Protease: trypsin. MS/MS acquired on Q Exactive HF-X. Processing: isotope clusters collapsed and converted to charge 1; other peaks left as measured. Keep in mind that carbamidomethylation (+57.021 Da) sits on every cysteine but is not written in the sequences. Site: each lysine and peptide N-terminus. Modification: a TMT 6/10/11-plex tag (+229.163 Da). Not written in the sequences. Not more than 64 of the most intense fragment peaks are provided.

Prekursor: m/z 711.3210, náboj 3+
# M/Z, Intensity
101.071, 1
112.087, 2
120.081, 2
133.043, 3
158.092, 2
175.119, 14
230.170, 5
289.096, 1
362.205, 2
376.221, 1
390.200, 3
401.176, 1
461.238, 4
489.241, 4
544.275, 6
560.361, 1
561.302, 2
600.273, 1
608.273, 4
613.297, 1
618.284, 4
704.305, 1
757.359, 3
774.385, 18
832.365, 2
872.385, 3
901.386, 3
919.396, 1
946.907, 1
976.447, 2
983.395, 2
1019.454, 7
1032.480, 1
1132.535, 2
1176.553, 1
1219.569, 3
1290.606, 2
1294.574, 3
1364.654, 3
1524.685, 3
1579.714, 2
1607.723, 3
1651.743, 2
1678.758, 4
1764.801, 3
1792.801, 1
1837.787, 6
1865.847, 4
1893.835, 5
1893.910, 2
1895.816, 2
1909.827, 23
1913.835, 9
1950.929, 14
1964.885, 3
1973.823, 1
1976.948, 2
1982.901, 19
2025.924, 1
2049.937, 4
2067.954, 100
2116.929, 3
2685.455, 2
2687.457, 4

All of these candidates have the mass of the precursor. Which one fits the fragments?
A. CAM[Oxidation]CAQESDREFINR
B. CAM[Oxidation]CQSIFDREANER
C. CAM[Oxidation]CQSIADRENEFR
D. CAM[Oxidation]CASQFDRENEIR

B fits best.

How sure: 0.99
Ion assignments: 175.119 y1; 489.241 y4; 618.284 y5; 774.385 y6; 1364.654 y11; 1524.685 y12; 390.200 b1; 461.238 b2; 608.273 b3; 983.395 b6; 158.092 y1-NH3; 401.176 y3-NH3; 600.273 y5-H2O; 757.359 y6-NH3; 872.385 y7-NH3; 1019.454 y8-NH3; 1132.535 y9-NH3; 1219.569 y10-NH3; 1607.723 y13-CH4SO; 1678.758 y14-CH4SO; 544.275 b3-CH4SO; 704.305 b4-CH4SO; 832.365 b5-CH4SO; 919.396 b6-CH4SO; 1032.480 b7-CH4SO; 1294.574 b9-CH4SO; 1579.714 b11-CH4SO; 1764.801 b13-CH4SO; 1893.835 b14-CH4SO; 362.205 a1; 101.071 immonium Q; 112.087 immonium R-NH3; 120.081 immonium F; 133.043 immonium C(cam); 230.170 whole tag